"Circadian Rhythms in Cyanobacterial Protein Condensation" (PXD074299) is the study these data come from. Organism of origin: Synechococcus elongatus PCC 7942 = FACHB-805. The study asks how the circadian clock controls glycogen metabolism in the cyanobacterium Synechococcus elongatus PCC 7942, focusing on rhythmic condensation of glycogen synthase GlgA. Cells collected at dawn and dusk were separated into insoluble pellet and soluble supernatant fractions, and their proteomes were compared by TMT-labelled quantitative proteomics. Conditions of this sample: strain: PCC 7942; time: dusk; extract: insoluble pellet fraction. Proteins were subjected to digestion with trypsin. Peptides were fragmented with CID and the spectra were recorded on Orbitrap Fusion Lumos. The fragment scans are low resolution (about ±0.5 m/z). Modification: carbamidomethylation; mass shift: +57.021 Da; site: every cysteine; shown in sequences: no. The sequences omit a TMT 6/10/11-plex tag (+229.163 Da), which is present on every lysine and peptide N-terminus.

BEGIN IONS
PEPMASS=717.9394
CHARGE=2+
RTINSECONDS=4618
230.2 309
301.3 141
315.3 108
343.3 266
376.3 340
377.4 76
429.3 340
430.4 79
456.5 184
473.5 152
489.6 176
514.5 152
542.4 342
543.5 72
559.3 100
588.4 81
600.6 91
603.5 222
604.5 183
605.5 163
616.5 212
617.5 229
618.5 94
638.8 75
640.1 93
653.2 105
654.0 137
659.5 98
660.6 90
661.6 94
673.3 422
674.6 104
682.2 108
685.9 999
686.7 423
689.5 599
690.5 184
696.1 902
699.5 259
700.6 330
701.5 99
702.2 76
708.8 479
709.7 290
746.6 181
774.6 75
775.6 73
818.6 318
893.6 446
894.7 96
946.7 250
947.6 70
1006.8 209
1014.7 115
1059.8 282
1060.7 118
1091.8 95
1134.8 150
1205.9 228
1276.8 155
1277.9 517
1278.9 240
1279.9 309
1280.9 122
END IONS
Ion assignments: y1 +K (376.3) | y2 +L (489.6) | y3 +Q (617.5) | y4 +E (746.6) | y5 +F (893.6) | y6 +I (1006.8) | y7 +Q (1134.8) | b1 +A (301.3) | b2 +Q (429.3) | b3 +I (542.4) | b4 +F (689.5) | b5 +E (818.6) | b6 +Q (946.7) | b7 +L (1059.8) | a3 (514.5) | parent-H2O^2+ (708.8) | y1 isotope (377.4) | b2 isotope (430.4) | b3 isotope (543.5) | y3 isotope (618.5) | b4 isotope (690.5) | y5 isotope (894.7) | b6 isotope (947.6) | b7 isotope (1060.7)
Best match: AQIFEQLK
Conf.: confident
Elemental formula: C61[13C]8H113N13[15N]2O17 | Calculated mass: 1433.8648 Da | Protein's organism: Synechococcus elongatus | Order not fixed by the main ion series: none